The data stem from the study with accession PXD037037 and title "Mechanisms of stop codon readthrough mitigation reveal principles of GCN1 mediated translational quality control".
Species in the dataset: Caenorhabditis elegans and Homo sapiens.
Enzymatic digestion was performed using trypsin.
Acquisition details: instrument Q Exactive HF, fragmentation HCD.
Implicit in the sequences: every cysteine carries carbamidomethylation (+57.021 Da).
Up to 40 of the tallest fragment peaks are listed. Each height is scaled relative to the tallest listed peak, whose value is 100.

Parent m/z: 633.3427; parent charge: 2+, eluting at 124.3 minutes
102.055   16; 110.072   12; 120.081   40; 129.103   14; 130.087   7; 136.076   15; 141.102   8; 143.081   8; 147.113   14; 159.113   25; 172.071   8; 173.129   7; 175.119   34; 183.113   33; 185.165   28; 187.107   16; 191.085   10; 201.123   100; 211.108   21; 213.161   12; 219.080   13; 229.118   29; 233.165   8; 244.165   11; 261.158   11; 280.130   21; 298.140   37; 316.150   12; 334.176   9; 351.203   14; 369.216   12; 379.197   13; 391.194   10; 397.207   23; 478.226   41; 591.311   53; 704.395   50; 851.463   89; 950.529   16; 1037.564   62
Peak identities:
175.119 y(1) +R
391.194 y(3) +SE
478.226 y(4) +S
591.311 y(5) +L
704.395 y(6) +L
851.463 y(7) +F
950.529 y(8) +V
1037.564 y(9) +S
229.118 b(2) +EV
316.150 b(3) +S
211.108 b(2)-H2O
298.140 b(3)-H2O
397.207 b(4)-H2O
102.055 a(1)
201.123 a(2)
159.113 int VS-CO
187.107 int VS
233.165 int FL-CO
261.158 int FL
334.176 int SVF
120.081 F immonium
Best hit: EVSVFLLSSER
Confidence: secure, 99%
Modifications: none
Calculated mass: 1264.6663 Da
Error: +3.6 ppm
Share of listed intensity explained: 73%
Cleavages seen: 8 of 10
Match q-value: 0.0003
Source protein: Peroxidase skpo-1 (skpo-1, Q20616)
Location: 193-203
Protein's organism: Caenorhabditis elegans
Observed mass: 1264.671 Da